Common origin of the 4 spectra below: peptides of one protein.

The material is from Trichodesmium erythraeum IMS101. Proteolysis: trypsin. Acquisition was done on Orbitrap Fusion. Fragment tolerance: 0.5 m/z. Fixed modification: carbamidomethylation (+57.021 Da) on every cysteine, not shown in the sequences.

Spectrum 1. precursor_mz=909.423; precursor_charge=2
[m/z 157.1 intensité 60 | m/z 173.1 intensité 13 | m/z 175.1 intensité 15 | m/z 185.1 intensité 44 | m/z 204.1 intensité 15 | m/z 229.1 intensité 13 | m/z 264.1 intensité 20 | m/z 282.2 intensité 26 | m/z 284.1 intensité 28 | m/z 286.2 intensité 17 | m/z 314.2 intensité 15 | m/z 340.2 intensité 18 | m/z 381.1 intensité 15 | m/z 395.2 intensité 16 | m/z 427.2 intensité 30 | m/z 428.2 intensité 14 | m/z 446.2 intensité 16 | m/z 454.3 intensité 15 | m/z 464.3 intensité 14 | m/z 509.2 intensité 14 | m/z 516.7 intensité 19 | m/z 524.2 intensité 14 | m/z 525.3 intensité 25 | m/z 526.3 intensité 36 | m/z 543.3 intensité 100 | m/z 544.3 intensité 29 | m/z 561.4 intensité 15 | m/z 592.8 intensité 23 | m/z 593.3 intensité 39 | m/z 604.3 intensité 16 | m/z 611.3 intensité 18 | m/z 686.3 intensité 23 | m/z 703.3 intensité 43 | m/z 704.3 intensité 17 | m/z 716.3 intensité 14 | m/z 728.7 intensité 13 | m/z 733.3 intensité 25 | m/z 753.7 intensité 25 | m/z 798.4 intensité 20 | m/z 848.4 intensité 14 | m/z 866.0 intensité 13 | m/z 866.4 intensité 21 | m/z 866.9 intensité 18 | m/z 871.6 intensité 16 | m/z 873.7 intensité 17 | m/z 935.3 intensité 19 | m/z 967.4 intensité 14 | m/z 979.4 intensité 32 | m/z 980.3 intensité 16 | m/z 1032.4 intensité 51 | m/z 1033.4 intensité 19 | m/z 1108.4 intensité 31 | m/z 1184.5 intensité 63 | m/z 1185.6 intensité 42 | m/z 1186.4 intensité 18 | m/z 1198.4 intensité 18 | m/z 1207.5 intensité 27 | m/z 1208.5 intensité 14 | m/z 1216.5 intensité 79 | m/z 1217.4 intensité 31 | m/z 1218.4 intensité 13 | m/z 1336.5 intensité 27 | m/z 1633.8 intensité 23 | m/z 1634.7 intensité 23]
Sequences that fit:
1) SPPSLEVEFECPNQGK, probability 0.99
What each peak is: y5+ (543.3), a2+ (157.1), b2+ (185.1), y6+ (703.3), b6-H2O+ (593.3), y5-NH3+ (526.3), y8+ (979.4), y9+ (1108.4), y5+ isotope (544.3), y10+ (1207.5), y11+ (1336.5), b3+ (282.2), y5-H2O+ (525.3), y14+ (1633.8), y14+ isotope (1634.7), y6-NH3+ (686.3), y15++ (866.4), b3-H2O+ (264.1), b6+ (611.3), y6+ isotope (704.3), y8+ isotope (980.3), y10++ (604.3), y4+ (446.2), y3-H2O+ (314.2), y2+ (204.1), a5+ (454.3), b5-H2O+ (464.3), y10+ isotope (1208.5)

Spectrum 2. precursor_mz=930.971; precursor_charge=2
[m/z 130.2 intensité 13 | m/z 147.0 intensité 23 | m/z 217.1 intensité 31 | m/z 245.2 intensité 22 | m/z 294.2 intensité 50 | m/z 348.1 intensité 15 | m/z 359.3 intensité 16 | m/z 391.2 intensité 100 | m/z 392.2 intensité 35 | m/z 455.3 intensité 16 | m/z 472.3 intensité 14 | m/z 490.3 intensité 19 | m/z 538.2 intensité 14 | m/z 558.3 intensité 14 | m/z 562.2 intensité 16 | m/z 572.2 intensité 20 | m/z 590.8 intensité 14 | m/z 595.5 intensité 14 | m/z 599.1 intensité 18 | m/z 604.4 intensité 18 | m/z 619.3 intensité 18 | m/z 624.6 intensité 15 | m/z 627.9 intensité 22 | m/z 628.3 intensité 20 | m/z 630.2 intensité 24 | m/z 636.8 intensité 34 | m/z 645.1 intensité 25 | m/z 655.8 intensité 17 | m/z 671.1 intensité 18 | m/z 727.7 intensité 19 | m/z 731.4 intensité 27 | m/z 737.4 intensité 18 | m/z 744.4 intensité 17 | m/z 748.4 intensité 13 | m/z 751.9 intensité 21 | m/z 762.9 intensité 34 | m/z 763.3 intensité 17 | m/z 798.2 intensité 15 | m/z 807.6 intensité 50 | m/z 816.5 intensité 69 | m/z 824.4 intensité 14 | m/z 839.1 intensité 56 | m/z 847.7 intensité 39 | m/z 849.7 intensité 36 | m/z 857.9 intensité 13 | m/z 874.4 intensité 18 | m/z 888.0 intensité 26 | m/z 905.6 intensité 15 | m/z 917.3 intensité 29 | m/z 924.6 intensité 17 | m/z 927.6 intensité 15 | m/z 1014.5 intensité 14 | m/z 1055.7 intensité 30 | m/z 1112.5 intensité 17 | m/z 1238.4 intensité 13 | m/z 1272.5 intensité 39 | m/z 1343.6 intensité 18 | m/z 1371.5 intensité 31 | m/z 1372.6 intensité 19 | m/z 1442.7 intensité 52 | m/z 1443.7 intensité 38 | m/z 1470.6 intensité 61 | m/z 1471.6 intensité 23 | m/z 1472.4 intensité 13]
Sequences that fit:
1) SGVDDRPLSSEEVVPFK, probability 0.99
What each peak is: y3+ (391.2), b14+ (1470.6), y2+ (294.2), b12+ (1272.5), y3+ isotope (392.2), b12++ (636.8), b13+ (1371.5), b6+ (630.2), y1+ (147.0), b14+ isotope (1471.6), y13++ (751.9), b11++ or y5-NH3+ (572.2), b13+ isotope (1372.6), y4+ (490.3), y4-H2O+ (472.3), b10+ (1014.5), b16++ (857.9)

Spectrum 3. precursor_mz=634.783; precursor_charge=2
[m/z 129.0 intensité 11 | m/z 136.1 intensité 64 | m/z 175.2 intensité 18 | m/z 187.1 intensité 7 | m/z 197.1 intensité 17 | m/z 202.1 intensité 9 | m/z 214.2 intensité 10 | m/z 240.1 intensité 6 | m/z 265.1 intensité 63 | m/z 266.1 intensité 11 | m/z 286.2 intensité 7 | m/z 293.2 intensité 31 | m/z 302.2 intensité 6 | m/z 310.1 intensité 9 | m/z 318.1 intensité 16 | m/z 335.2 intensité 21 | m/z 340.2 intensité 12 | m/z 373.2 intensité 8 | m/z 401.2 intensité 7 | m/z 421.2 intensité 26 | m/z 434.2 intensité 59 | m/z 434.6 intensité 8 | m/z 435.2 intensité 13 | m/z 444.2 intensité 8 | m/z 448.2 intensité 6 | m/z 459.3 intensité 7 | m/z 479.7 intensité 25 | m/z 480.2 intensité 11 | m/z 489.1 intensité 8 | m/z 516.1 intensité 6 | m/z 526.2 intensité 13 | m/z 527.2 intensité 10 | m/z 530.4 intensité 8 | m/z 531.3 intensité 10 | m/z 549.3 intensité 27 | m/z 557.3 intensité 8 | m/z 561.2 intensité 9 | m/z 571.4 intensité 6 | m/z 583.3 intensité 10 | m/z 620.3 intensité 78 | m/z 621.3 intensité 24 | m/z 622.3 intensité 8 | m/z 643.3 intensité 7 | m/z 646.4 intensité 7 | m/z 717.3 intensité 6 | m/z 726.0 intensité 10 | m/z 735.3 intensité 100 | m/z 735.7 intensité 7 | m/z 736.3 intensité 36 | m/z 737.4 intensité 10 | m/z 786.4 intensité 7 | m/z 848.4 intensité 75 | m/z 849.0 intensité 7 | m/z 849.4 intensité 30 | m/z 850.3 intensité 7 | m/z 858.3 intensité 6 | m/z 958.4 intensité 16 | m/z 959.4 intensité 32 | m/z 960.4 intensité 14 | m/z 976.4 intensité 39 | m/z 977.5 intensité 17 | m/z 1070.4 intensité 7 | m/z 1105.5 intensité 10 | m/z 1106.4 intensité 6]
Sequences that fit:
1) YEQLDADVCR, probability 0.99
What each peak is: y6+ (735.3), y5+ (620.3), y7+ (848.4), a2+ (265.1), y3+ (434.2), y8+ (976.4), y8-NH3+ (959.4), b2+ (293.2), y4+ (549.3), b3+ (421.2), y8-H2O++ (479.7), y5+ isotope (621.3), y2+ (335.2), y1+ (175.2), y8+ isotope (977.5), y2-NH3+ (318.1), y8-H2O+ (958.4), y8-NH3+ isotope (960.4), y4-H2O+ (531.3), y9+ (1105.5), y9+ isotope (1106.4), b4-H2O+ (516.1), y6-H2O+ (717.3)

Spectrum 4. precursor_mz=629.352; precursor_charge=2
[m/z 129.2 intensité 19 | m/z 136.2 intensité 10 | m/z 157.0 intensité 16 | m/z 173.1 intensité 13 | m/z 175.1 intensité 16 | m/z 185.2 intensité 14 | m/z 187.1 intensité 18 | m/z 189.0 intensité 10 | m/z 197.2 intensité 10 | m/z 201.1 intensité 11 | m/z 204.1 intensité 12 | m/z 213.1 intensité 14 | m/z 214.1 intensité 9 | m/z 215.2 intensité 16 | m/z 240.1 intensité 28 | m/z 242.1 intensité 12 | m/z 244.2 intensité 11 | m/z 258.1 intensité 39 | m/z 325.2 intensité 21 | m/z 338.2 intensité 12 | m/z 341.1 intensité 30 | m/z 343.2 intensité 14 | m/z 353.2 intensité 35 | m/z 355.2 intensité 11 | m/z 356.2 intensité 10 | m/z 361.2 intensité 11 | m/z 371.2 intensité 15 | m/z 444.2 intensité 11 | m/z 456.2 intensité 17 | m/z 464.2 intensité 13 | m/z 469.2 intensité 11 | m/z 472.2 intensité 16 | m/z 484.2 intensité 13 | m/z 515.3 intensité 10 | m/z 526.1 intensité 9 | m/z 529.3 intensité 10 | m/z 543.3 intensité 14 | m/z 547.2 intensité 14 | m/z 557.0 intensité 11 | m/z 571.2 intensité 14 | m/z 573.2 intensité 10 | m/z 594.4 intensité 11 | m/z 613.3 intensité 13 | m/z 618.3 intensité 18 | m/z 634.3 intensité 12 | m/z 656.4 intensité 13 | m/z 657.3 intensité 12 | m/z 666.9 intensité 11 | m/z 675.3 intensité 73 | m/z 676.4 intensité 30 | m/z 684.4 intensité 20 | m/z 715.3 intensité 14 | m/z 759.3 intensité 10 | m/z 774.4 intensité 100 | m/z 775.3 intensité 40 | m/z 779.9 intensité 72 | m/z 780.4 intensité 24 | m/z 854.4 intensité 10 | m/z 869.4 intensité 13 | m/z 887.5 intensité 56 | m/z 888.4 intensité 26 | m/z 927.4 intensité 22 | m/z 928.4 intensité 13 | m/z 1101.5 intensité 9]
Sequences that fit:
1) GVTLIVGGGYHGK, probability 0.99
What each peak is: y8+ (774.4), y7+ (675.3), y9+ (887.5), y8+ isotope (775.3), b3+ (258.1), b4-H2O+ (353.2), y7+ isotope (676.4), y3+ (341.1), b3-H2O+ (240.1), y9+ isotope (888.4), a2+ or y1-H2O+ (129.2), y6+ (618.3), a5+ (456.2), b2+ (157.0), b4+ (371.2), y5-H2O+ (543.3), a4+ (343.2), b5+ (484.2), y2+ (204.1), y7++ (338.2), y9++ (444.2), Y immonium (136.2), y11+ (1101.5)

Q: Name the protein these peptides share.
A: Uncharacterized protein (Tery_5011, Q10V01).

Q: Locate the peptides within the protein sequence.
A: YEQLDADVCR (191-200), SGVDDRPLSSEEVVPFK (235-251), SPPSLEVEFECPNQGK (252-267), GVTLIVGGGYHGK (276-288).

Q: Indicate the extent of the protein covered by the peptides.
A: The sequence coverage is 56 of 609 residues, equal to 9%.